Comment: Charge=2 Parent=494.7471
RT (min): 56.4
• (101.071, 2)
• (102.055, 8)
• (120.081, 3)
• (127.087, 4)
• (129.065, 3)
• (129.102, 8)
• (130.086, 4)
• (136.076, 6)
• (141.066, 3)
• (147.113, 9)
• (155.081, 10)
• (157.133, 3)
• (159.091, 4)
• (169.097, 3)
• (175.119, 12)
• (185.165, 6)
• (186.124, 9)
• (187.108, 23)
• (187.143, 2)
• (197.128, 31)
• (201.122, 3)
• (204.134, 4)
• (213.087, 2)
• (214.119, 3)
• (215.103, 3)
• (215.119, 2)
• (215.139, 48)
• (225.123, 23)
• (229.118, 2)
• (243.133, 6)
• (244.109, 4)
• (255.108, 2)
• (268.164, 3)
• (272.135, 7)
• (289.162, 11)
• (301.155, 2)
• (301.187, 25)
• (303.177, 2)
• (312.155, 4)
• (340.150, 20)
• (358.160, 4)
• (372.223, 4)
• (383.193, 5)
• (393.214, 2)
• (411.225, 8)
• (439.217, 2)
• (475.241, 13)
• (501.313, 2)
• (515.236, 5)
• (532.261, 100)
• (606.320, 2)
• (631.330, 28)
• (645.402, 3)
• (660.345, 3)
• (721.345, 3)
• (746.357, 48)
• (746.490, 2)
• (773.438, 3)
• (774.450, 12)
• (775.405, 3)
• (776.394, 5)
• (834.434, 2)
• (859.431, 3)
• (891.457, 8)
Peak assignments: 175.119 [y1] | 289.162 [y2] | 475.241 [y3] | 532.261 [y4] | 631.330 [y5] | 746.357 [y6] | 243.133 [b2] | 358.160 [b3] | 272.135 [y2-NH3] | 515.236 [y4-NH3] | 225.123 [b2-H2O] | 340.150 [b3-H2O] | 439.217 [b4-H2O] | 102.055 [a1] | 215.139 [a2] | 187.108 [int. DV-CO] | 201.122 [int. LD-CO] | 215.103 [int. DV] | 229.118 [int. LD] | 244.109 [int. GW] | 159.091 [imm. W]
Assignment: ELDVGWNR (confidence 0.99)
Modifications: none | Chemical formula: C43H65N13O14 | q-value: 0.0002 | Precursor neutral mass: 987.480 Da | Residues the ladder does not order: E1-L2

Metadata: The sample was prepared from Marchantia polymorpha. Experimental condition: run type: fraction series; material: thallus with rhizoids; pooled conditions: Tak-1, Tak-2, Mpfer-1, Mpmri-1; extract: strong cation exchange fractionation; fraction: SCX fraction 5. Proteins were cut into peptides with trypsin. Spectra from Q Exactive Plus, fragmentation method HCD.